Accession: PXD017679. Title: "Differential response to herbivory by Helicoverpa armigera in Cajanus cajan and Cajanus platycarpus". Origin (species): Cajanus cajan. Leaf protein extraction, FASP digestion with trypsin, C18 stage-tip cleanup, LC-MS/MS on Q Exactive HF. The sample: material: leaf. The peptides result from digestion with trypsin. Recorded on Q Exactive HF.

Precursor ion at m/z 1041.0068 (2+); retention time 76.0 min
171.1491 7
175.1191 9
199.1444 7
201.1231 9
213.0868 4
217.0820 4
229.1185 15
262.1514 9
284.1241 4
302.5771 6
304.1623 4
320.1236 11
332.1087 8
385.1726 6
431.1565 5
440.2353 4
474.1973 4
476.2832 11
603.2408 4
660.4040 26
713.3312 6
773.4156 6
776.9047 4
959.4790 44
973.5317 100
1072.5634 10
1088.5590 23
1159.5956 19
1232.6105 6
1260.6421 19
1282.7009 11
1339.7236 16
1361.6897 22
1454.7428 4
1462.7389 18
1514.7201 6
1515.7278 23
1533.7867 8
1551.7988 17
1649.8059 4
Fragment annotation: y1+ +R at 175.1191 | y2+ +S at 262.1514 | y4+ +TI at 476.2832 | y6+ +AL at 660.4040 | y9+ +PTD at 973.5317 | y10+ +D at 1088.5590 | y11+ +A at 1159.5956 | y12+ +T at 1260.6421 | y13+ +T at 1361.6897 | y14+ +T at 1462.7389 | y15+ +A at 1533.7867 | b2+ +VE at 229.1185 | a2+ at 201.1231 | internal DP at 213.0868 | internal TD at 217.0820 | internal ADP at 284.1241 | internal FGD at 320.1236 | internal TADP at 385.1726
Call: VEFGDATTTADPTDALTISR (confidence 99%)
Modified residues: none | Mass error: +1.4 ppm | Taxon: Cajanus cajan | Residues whose order the peaks leave open: V1-E2, F3-D5, P12-D14, A15-L16, T17-I18